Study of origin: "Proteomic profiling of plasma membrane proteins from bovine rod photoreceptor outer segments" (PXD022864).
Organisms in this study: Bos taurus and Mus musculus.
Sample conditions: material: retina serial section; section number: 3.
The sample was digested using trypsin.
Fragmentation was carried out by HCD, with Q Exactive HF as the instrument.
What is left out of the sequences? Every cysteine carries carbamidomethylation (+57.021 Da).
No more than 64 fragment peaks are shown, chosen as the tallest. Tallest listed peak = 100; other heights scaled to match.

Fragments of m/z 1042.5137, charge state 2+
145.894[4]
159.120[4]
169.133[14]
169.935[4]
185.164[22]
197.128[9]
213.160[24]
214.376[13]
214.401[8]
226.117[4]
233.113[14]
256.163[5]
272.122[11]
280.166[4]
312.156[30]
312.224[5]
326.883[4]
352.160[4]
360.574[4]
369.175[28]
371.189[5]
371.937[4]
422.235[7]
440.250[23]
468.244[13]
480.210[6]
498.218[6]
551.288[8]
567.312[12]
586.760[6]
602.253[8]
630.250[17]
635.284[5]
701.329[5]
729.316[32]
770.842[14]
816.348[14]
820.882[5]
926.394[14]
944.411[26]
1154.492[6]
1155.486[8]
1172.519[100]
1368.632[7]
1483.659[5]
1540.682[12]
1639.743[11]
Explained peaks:
y2 233.113
b5 630.250
b6 729.316
b7 816.348
b8 944.411
b10 1172.519
b10++ 586.760
b11++ 635.284
b12 1368.632
b13 1483.659
b14 1540.682
b14++ 770.842
b15 1639.743
b8-H2O 926.394
b10-H2O 1154.492
b10-NH3 1155.486
a5 602.253
internal PV-CO 169.133
internal VL-CO 185.164
internal PV 197.128
internal VL 213.160
internal GVV 256.163
internal VDG 272.122
internal PVD 312.156
internal VVL 312.224
internal VDH 352.160
internal PVDG 369.175
internal VDGV 371.189
internal PVDGV 468.244
internal PVDGVV 567.312
Best hit: DYVDHVSQVEPVDGVVLVD
How sure: 0.99
Competing matches: -
Mods: none; Theoretical neutral mass: 2083.0110 Da; Mass error: +0.9 ppm; Share of listed intensity explained: 81%; Cleavages seen: 11 of 18; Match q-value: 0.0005; Source protein: S-arrestin (Sag, P20443); Taxon: Mus musculus; Observed mass: 2083.013 Da; Residues whose order the peaks leave open: D1-H5, V9-E10, V16-L17, V18-D19